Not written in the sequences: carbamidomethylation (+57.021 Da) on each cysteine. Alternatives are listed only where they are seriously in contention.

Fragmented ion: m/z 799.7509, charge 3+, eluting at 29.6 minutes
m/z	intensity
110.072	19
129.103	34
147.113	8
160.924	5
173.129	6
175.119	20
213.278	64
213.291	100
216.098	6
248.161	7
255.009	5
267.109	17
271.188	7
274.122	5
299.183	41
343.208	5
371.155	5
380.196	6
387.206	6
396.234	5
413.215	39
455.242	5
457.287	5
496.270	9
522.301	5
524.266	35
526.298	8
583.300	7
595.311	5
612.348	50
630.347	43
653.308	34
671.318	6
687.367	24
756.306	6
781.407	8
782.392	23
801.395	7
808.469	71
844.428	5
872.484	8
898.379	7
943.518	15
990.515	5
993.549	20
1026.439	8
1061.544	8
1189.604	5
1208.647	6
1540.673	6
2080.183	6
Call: RAAPPPGQSQAQSQGQPVPTAPAR
Probability: 90%
Molecular formula: C101H165N35O33
Mass error: -0.0 ppm
Share of listed intensity explained: 35%
Taxon: Homo sapiens
Neutral mass: 2396.231 Da
Annotated peaks: y1 175.12, a3 271.19, b3 299.18, y3 343.21, int PPGQ 380.20, b4 396.23, b12²⁺ 595.31, y6 612.35, b7-NH3 630.35, y8 808.47, b10 990.52, y10 993.55, b11 1061.54, b12 1189.60, y12 1208.65

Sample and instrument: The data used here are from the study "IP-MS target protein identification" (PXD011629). Sample details: material: SDS-PAGE gel band of immunoprecipitate; treatment: immunoprecipitation with monoclonal antibody; extract: antibody pull-down, in-gel digest. Digestion of the proteins employed trypsin. Fragmentation was carried out by HCD.